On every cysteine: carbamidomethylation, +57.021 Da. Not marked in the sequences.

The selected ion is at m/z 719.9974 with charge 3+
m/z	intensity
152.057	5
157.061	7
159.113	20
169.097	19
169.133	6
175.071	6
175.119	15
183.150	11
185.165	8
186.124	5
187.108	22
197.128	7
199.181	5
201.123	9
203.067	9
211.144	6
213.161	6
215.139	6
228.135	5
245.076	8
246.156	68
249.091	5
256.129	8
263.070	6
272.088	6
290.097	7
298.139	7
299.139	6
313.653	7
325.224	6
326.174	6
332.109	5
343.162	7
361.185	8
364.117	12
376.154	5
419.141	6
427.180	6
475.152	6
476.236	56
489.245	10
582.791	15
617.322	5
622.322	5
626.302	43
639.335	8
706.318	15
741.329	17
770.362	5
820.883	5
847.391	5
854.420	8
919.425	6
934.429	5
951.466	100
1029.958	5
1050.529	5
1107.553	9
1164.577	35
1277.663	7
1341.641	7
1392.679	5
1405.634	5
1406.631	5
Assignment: VSSDETM[Oxidation]DIGGVPLDHQDAR
Probability: 0.99
Runners-up: nothing close
Modifications: oxidation on M7
Molecular formula: C87H140N26O36S
Monoisotopic mass: 2156.9644 Da
Error: +2.8 ppm
Source protein: NADH dehydrogenase [ubiquinone] iron-sulfur protein 4, mitochondrial (lpd-5, Q9N4L8)
Protein positions: 55-74
Protein's organism: Caenorhabditis elegans
Neutral mass: 2156.970 Da
Order not shown by the fragments: S3-E5
Ion assignments: y1 = 175.119; y2 = 246.156; y3 = 361.185; y4 = 489.245; y5 = 626.302; y5++ = 313.653; y6 = 741.329; y7 = 854.420; y8 = 951.466; y8++ = 476.236; y9 = 1050.529; y10 = 1107.553; y11 = 1164.577; y11++ = 582.791; y12 = 1277.663; y12++ = 639.335; y13 = 1392.679; y14++ = 770.362; y15++ = 820.883; y19++ = 1029.958; b2 = 187.108; b2-H2O = 169.097; b3-H2O = 256.129; a2 = 159.113; int SS-H2O = 157.061; int VP-CO = 169.133; int SS = 175.071; int PL-CO = 183.150; int VP = 197.128; int SD = 203.067; int PL = 211.144; int IGG = 228.135; int DE = 245.076; int TM[Oxidation] = 249.091; int M[Oxidation]D = 263.070; int SSD-H2O = 272.088; int SSD = 290.097; int PLD = 326.174; int SDE = 332.109; int DIGG = 343.162; int TM[Oxidation]D = 364.117; int M[Oxidation]DI = 376.154; int SSDE = 419.141; int PLDHQD = 706.318

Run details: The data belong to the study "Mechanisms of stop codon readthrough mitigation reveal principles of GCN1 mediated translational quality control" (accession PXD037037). Species listed for the study: Caenorhabditis elegans and Homo sapiens. Protease for the digest: trypsin. Instrument: Q Exactive HF (fragmentation by HCD).